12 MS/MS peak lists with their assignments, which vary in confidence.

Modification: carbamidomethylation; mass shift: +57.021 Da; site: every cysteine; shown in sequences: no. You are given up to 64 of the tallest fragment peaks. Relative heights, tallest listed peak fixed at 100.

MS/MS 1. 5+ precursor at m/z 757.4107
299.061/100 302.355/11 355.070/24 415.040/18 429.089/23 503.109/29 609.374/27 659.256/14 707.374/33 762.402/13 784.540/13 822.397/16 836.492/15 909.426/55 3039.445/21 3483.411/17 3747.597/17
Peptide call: RLLPELNLEDEKLSPDVLNKLIVTMSDFENAVK
Assignment confidence: 60%
Could also be: none
Peaks accounted for: {"609.37": "b5", "707.37": "y6", "822.40": "y7", "836.49": "b7", "909.43": "y8"}

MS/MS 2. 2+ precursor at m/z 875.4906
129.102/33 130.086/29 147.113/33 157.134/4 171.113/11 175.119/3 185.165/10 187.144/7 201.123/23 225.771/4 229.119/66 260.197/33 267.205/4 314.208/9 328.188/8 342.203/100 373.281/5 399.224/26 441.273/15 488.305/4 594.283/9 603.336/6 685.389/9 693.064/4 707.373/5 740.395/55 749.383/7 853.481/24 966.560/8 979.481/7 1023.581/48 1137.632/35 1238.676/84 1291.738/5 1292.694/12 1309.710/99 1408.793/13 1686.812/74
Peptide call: LDIVATNGLIHDDILK
Assignment confidence: 99%
Could also be: none
Molecular formula: C78H132N20O25; Monoisotopic mass: 1748.9672 Da; Explained intensity: 84%; From protein: Putative Inositol-1-monophosphatase (NVIE_025260, A0A060HTL3); Organism: Nitrososphaera viennensis; Order taken from the database: L1-D2
Peaks accounted for: {"129.10": "y1-H2O", "130.09": "y1-NH3", "147.11": "y1", "171.11": "int VA", "201.12": "a2", "229.12": "b2", "260.20": "y2", "314.21": "a3", "328.19": "int DIV", "342.20": "b3", "373.28": "y3", "399.22": "int DIVA", "441.27": "b4", "488.31": "y4", "603.34": "y5", "740.40": "y6", "853.48": "y7", "966.56": "y8", "1023.58": "y9", "1137.63": "y10", "1238.68": "y11", "1292.69": "y12-NH3", "1309.71": "y12", "1408.79": "y13"}

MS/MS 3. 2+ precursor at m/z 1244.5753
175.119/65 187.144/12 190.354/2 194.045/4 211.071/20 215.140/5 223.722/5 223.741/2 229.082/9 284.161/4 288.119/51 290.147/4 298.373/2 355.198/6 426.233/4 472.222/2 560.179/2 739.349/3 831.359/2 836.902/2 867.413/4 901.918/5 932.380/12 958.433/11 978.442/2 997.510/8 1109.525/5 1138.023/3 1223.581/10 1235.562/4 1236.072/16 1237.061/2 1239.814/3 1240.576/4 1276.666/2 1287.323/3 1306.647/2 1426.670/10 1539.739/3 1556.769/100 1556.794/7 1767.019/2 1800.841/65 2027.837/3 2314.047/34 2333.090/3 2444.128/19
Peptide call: TLSAAEDEDIWMELQYFRDR
Assignment confidence: 90%
Could also be: none
Molecular formula: C109H162N28O37S; Monoisotopic mass: 2487.1376 Da; Explained intensity: 69%; From protein: DUF1428 domain-containing protein (NVIE_014490, A0A060HK66); Organism: Nitrososphaera viennensis; Order taken from the database: T1-L2, S3-E6, E8-D9, I10-E13, L14-R18
Peaks accounted for: {"175.12": "y1", "187.14": "a2", "215.14": "b2", "284.16": "b3-H2O", "290.15": "y2", "355.20": "b4-H2O", "426.23": "b5-H2O", "739.35": "y5-NH3", "867.41": "y6-NH3", "932.38": "b9", "958.43": "y14++", "997.51": "y7", "1109.53": "y8-NH3", "1235.56": "precursor-H2O++", "1236.07": "precursor-NH3++", "1240.58": "y9-NH3", "1426.67": "y10-NH3", "1539.74": "y11-NH3", "1556.77": "y11", "1800.84": "y13", "2314.05": "b19"}

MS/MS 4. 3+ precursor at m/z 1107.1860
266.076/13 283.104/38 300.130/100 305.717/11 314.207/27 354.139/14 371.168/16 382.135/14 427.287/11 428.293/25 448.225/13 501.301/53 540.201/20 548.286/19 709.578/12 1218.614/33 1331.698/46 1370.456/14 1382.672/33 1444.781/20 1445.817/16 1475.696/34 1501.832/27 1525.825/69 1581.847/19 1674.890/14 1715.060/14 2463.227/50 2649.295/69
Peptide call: NGQADANGEFMFGAQEAHLIENGEIKELMR
Assignment confidence: 90%
Could also be: none
Molecular formula: C141H219N41O48S2; Monoisotopic mass: 3318.5398 Da; Explained intensity: 53%; From protein: Putative protease TldD (NVIE_011720, A0A060HJI6); Organism: Nitrososphaera viennensis; Order taken from the database: N1-Q3, D5-N7, G8-E9, F10-A17, E21-K26, E27-R30
Peaks accounted for: {"283.10": "b3-NH3", "300.13": "b3", "354.14": "b4-NH3", "371.17": "b4", "540.20": "b6-NH3", "548.29": "y4", "1218.61": "y10", "1331.70": "y11", "1444.78": "y12", "1581.85": "y13", "2463.23": "y21", "2649.30": "y23"}

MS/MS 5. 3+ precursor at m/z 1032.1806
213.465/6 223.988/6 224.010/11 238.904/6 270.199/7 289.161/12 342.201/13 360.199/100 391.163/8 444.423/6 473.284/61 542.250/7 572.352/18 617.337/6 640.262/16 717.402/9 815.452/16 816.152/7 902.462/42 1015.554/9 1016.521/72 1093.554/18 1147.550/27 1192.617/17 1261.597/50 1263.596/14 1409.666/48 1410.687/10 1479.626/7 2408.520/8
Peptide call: LLDQFVVEAINSGAGTAFNMNSNEVIANR
Assignment confidence: 90%
Could also be: none
Molecular formula: C133H212N38O45S; Monoisotopic mass: 3093.5189 Da; Explained intensity: 68%; From protein: Putative fumarate hydratase (fumC, A0A060HQS5); Organism: Nitrososphaera viennensis; Order taken from the database: L1-D3, Q4-F5, E8-A9, I10-F18, S22-E24, N28-R29
Peaks accounted for: {"289.16": "y2", "342.20": "b3", "360.20": "y3", "391.16": "int DQF", "473.28": "y4", "572.35": "y5", "617.34": "b5", "815.45": "b7", "902.46": "y8", "1015.55": "b9", "1016.52": "y9", "1147.55": "y10", "1261.60": "y11"}

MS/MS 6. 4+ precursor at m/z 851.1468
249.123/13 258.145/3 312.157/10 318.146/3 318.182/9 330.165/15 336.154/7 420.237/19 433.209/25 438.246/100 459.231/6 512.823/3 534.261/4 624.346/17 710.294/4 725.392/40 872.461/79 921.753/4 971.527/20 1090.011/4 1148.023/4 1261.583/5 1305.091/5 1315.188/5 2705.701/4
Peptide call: GFIDLTFSPMDMEKLANNCDMVFTSVPHGK
Assignment confidence: 60%
Could also be: none
Peaks accounted for: {"249.12": "int TF", "258.15": "int EK", "312.16": "int DLT-H2O", "318.15": "int TFS-H2O", "318.18": "b3", "330.17": "int DLT", "336.15": "int TFS", "420.24": "y4-H2O", "433.21": "b4", "438.25": "y4", "624.35": "y6", "725.39": "y7", "872.46": "y8", "971.53": "y9"}

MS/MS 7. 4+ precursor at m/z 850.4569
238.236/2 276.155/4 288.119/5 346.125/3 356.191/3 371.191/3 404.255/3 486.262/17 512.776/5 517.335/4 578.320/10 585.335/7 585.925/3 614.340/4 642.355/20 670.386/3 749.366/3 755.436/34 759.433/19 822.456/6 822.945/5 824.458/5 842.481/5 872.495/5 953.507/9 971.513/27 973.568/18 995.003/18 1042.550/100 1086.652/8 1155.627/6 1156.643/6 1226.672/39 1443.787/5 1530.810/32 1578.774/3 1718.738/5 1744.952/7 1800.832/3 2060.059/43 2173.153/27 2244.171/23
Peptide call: RELSVGISEAIALADETLSNNEITINQLKEK
Assignment confidence: 99%
Could also be: none
Molecular formula: C145H248N40O53; Monoisotopic mass: 3397.7940 Da; Explained intensity: 93%; From protein: Putative dephospho-CoA kinase, CoaE (NVIE_025120, A0A060HTJ2); Organism: Nitrososphaera viennensis; Order taken from the database: R1-S4, D15-E16, N20-E22, T24-I25, N26-Q27, E30-K31
Peaks accounted for: {"276.16": "y2", "288.12": "int SEA", "346.13": "int DET", "356.19": "int INQ", "371.19": "int ALAD", "404.26": "y3", "486.26": "b4", "512.78": "b10-H2O++", "517.34": "y4", "578.32": "b11++", "585.34": "b5", "642.36": "b6", "670.39": "b13++", "755.44": "b7", "759.43": "y6", "822.46": "y14++", "824.46": "b8-H2O", "842.48": "b8", "953.51": "b9-H2O", "971.51": "b9", "973.57": "y8", "995.00": "y17++", "1042.55": "b10", "1086.65": "y9", "1155.63": "b11", "1226.67": "b12", "1443.79": "y12", "1530.81": "y13", "1744.95": "y15", "2060.06": "y18", "2173.15": "y19", "2244.17": "y20"}

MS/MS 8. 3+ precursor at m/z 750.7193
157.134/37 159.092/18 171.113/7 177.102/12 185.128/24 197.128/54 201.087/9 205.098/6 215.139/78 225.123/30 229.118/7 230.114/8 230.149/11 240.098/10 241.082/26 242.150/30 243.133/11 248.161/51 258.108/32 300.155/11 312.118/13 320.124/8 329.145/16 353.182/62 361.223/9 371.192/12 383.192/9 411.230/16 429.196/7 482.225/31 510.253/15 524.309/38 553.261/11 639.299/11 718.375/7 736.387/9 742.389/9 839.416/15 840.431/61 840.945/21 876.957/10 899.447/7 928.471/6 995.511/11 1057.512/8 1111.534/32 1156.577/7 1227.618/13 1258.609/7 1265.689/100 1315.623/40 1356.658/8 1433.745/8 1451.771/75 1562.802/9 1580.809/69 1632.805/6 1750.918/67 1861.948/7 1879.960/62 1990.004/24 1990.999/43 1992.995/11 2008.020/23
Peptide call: ELQEAVEWPLRYPDLYTK
Assignment confidence: 99%
Could also be: none
Molecular formula: C105H156N24O31; Monoisotopic mass: 2249.1368 Da; Explained intensity: 68%; From protein: AAA family ATPase, CDC48 subfamily protein (cdc48-6, A0A060HU21); Organism: Nitrososphaera viennensis; Order taken from the database: E1-L2, A5-V6, P9-R11, P13-D14, L15-Y16, T17-K18
Peaks accounted for: {"159.09": "imm(W)", "171.11": "int AV", "201.09": "int EA", "215.14": "a2", "225.12": "b2-H2O", "229.12": "int VE", "230.11": "int QE-CO", "230.15": "y2-H2O", "240.10": "int QE-H2O", "242.15": "int LQ", "243.13": "b2", "248.16": "y2", "258.11": "int QE", "300.16": "int EAV", "329.15": "int QEA", "353.18": "b3-H2O", "371.19": "b3", "429.20": "int EAVE", "482.23": "b4-H2O", "524.31": "y4", "553.26": "b5-H2O", "718.38": "y6-H2O", "736.39": "y6", "742.39": "int PLRYPD", "899.45": "y7", "995.51": "y16-H2O++", "1265.69": "y10", "1433.75": "y11-H2O", "1451.77": "y11", "1562.80": "y12-H2O", "1580.81": "y12", "1750.92": "y14", "1861.95": "y15-H2O", "1879.96": "y15", "1990.00": "y16-H2O", "1991.00": "y16-NH3", "2008.02": "y16"}

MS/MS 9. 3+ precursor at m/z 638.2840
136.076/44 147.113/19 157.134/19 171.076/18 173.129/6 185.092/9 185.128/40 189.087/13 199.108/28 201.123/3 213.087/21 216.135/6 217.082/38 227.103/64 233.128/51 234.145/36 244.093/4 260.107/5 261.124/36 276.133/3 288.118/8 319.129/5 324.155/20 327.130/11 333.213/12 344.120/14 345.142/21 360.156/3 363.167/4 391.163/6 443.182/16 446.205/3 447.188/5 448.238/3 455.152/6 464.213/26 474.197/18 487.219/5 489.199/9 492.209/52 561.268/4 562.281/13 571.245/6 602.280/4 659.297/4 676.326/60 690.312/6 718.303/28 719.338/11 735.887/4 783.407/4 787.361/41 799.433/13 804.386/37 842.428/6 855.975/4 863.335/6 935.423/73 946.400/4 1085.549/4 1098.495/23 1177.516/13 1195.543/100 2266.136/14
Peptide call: TDAGFPEPYMQNNDVSK
Assignment confidence: 99%
Could also be: none
Molecular formula: C82H121N21O30S; Monoisotopic mass: 1911.8309 Da; Explained intensity: 78%; From protein: Uncharacterized protein (NVIE_1457, A0A060HQ44); Organism: Nitrososphaera viennensis; Order taken from the database: T1-D2, P6-E7
Peaks accounted for: {"136.08": "imm(Y)", "147.11": "y1", "189.09": "a2", "199.11": "int PE-CO", "216.14": "y2-H2O", "217.08": "b2", "227.10": "int PE", "233.13": "int PY-CO", "234.15": "y2", "244.09": "int DAG", "260.11": "int MQ", "261.12": "int PY", "276.13": "int AGF", "288.12": "b3", "324.16": "int PEP", "327.13": "b4-H2O", "333.21": "y3", "344.12": "int NND", "345.14": "b4", "391.16": "int DAGF", "448.24": "y4", "464.21": "a5", "474.20": "b5-H2O", "487.22": "int PEPY", "492.21": "b5", "562.28": "y5", "571.25": "b6-H2O", "659.30": "y6-NH3", "676.33": "y6", "690.31": "a7", "718.30": "b7", "787.36": "y7-NH3", "804.39": "y7", "935.42": "y8", "1098.50": "y9", "1195.54": "y10"}

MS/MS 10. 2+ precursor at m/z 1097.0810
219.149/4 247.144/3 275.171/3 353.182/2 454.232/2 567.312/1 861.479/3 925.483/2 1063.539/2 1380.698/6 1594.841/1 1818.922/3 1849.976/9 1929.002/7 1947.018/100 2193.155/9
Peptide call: FVPPSATLGFISDRTSLEGAK
Assignment confidence: 90%
Could also be: none
Molecular formula: C99H157N25O31; Monoisotopic mass: 2192.1477 Da; Explained intensity: 98%; From protein: Putative universal stress family protein (NVIE_003960, A0A060HCX3); Organism: Nitrososphaera viennensis; Order taken from the database: F1-V2, P4-A6, T7-L8, G9-I11, S12-D13, R14-E18, G19-K21
Peaks accounted for: {"219.15": "a2", "247.14": "b2", "275.17": "y3", "353.18": "int PPSA", "454.23": "int PPSAT", "567.31": "int PPSATL", "861.48": "y8", "925.48": "y18++", "1063.54": "y10", "1380.70": "y13", "1594.84": "y15", "1849.98": "y18", "1929.00": "y19-H2O", "1947.02": "y19", "2193.16": "precursor"}

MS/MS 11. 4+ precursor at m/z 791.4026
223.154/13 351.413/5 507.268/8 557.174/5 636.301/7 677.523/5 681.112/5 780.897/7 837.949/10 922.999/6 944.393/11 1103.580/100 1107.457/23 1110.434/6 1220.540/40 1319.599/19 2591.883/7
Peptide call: GHGWIDYDYLVVALGSELAPEKIEGFAGR
Assignment confidence: 90%
Could also be: none
Molecular formula: C146H216N36O43; Monoisotopic mass: 3161.5822 Da; Explained intensity: 77%; From protein: Putative FAD-dependent pyridine nucleotide-disulfide oxidoreductase (Sulfide:quinone oxidoreductase-like) (NVIE_018490, A0A060HRF5); Organism: Nitrososphaera viennensis; Order taken from the database: G1-D8, V12-L14, G15-A19, P20-I23, G25-R29
Peaks accounted for: {"507.27": "y5", "636.30": "y6", "780.90": "y15++", "944.39": "b8", "1103.58": "y10", "1107.46": "b9", "1220.54": "b10", "1319.60": "b11"}

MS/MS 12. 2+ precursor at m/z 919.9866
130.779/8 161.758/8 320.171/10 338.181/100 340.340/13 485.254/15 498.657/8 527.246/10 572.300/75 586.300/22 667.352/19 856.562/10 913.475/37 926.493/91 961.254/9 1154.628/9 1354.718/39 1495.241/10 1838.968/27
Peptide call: SIHFTVIDPKEPQAEK
Assignment confidence: 90%
Could also be: none
Molecular formula: C83H131N21O26; Monoisotopic mass: 1837.9574 Da; Explained intensity: 84%; From protein: Uncharacterized protein (NVIE_005630, A0A060HGQ4); Organism: Nitrososphaera viennensis; Order taken from the database: S1-H3, V6-D8, P9-E11, P12-K16
Peaks accounted for: {"320.17": "b3-H2O", "338.18": "b3", "485.25": "b4", "572.30": "y5", "586.30": "b5", "667.35": "b6-H2O", "913.48": "b8", "926.49": "y8", "1354.72": "y12", "1838.97": "precursor"}

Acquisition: The biological source of the sample is Nitrososphaera viennensis EN76. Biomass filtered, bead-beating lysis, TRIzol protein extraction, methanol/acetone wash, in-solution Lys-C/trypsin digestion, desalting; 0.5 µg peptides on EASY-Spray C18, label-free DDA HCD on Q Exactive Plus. Enzyme: trypsin. Data were collected on Q Exactive Plus. Fragment peaks have been charge-reduced to 1+ wherever their charge could be determined.